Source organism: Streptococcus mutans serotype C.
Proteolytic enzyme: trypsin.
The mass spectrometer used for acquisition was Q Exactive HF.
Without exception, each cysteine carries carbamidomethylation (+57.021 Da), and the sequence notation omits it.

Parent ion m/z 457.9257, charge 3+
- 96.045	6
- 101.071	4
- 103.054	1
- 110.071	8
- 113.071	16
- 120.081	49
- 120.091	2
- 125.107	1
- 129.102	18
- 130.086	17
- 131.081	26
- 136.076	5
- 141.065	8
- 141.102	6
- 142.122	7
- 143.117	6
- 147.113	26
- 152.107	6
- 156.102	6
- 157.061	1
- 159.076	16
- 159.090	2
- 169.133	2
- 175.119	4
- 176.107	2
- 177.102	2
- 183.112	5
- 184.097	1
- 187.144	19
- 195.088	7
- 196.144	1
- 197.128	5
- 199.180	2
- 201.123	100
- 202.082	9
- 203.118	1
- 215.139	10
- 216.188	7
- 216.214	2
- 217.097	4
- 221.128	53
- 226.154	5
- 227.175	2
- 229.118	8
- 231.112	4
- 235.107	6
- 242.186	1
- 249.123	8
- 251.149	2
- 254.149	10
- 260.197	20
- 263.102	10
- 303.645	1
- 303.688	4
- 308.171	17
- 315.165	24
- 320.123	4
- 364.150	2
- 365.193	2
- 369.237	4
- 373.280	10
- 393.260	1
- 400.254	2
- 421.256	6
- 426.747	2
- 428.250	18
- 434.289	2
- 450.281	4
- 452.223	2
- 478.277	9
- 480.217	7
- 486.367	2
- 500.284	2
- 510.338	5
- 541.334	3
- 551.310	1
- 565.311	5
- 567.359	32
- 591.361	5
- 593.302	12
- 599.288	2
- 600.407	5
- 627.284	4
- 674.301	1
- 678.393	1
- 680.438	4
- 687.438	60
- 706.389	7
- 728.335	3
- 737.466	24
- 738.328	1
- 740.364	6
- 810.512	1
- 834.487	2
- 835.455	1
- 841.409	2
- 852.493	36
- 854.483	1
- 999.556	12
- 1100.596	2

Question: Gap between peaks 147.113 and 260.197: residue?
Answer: They sit 113.084 apart, and that matches leucine or isoleucine (L/I) (residue mass 113.084).

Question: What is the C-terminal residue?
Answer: Lysine, K.

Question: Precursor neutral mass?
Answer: (m/z − 1.00728) × 3 = 1370.755 Da.

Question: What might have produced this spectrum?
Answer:
1. GTLTFN(deam)GIGHIIK (99%)

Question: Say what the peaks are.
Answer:
mz,ion
147.113,y1
260.197,y2
373.280,y3
187.144,y3^2+
510.338,y4
567.359,y5
680.438,y6
737.466,y7
369.237,y7^2+
852.493,y8
426.747,y8^2+
999.556,y9
500.284,y9^2+
159.076,b2
129.102,y1-H2O
130.086,y1-NH3
242.186,y2-H2O
141.065,b2-H2O
254.149,b3-H2O
131.081,a2
308.171,internal-IGH
320.123,internal-FN(deam)G
364.150,internal-TFN(deam)
365.193,internal-GIGH
421.256,internal-IGHI
110.071,imm H
120.081,imm F